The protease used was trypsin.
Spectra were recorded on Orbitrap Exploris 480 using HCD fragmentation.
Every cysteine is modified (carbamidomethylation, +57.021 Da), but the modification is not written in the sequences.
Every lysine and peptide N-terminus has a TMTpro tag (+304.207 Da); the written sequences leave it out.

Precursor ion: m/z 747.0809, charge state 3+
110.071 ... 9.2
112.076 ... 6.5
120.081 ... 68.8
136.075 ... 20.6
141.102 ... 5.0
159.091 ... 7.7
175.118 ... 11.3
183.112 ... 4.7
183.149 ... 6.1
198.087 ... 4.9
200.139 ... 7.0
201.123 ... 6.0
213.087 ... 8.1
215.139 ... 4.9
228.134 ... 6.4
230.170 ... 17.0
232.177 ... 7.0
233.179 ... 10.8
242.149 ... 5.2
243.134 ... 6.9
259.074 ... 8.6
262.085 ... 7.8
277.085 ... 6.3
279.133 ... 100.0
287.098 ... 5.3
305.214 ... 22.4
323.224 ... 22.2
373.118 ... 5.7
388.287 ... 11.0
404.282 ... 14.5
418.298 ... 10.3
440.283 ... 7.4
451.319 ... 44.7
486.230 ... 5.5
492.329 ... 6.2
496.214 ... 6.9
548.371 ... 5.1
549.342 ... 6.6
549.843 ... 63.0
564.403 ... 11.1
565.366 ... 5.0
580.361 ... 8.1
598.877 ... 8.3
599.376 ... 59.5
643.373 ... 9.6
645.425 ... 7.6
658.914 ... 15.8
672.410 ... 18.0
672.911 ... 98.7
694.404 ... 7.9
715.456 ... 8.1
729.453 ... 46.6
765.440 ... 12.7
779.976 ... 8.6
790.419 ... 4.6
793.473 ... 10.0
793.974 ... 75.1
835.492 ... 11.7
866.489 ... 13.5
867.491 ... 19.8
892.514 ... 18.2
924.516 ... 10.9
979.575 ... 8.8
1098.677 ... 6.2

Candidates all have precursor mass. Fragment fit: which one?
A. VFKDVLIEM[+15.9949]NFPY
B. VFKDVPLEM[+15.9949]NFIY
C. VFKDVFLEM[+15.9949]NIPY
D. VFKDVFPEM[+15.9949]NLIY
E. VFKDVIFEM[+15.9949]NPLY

Answer: C
Matched b and y fragment ions: 6 for A, 5 for B, 11 for C, 6 for D and 9 for E.

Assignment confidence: confident, 99%
Peak annotations: y2 at 279.133, b1 at 404.282, b3 2+ at 492.329, b4 at 1098.677, b4 2+ at 549.843, b5 2+ at 599.376, b6 2+ at 672.911, b7 2+ at 729.453, b8 2+ at 793.974, b9 2+ at 867.491, b10 2+ at 924.516, NI-CO internal at 200.139, LE-CO internal at 215.139, NI internal at 228.134, LE internal at 243.134, EM[+15.9949]-H2O internal at 259.074, M[+15.9949]N internal at 262.085, EM[+15.9949] internal at 277.085, imm(F) at 120.081, imm(Y) at 136.075, tag ion at 305.214